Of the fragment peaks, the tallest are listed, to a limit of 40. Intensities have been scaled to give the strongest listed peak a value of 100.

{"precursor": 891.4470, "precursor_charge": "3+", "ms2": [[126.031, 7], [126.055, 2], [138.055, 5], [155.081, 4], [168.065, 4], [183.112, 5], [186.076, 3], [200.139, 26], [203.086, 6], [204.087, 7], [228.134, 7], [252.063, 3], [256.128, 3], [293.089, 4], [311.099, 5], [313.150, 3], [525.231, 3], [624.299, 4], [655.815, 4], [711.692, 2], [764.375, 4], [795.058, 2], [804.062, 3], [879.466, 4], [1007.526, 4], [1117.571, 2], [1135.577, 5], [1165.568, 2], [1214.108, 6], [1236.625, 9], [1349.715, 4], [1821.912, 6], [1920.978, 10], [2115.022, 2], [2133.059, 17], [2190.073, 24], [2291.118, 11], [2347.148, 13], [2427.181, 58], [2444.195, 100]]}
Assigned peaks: 155.081: PG internal | 200.139: a2 | 228.134: b2 | 256.128: PGT internal | 313.150: PGTG internal | 525.231: PGTGPD internal | 879.466: y7 | 1007.526: y8 | 1117.571: y9-H2O | 1135.577: y9 | 1165.568: y21-H2O(2+) | 1214.108: y22-H2O(2+) | 1236.625: y10 | 1349.715: y11 | 1821.912: y15 | 1920.978: y16 | 2133.059: y18 | 2190.073: y19 | 2291.118: y20 | 2427.181: y22-H2O
Hits:
* NLPGTGPDVDQTQLTQQNFNTQKK (confidence 90%)
Monoisotopic mass: 2671.3202 Da | Precursor mass error: -0.4 ppm | Share of listed intensity explained: 53% | Backbone bonds with an ion: 11 of 23 | Organism: Exaiptasia diaphana

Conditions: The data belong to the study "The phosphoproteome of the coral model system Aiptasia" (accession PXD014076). Sampled organism(s): Exaiptasia diaphana. The sample: material: whole anemones; extract: TiO2 phosphopeptide enrichment after high pH fractionation. Peptides were generated by digestion with trypsin. Peaks come from MaxQuant's processed lists, in which most multiply charged fragments are given as 1+.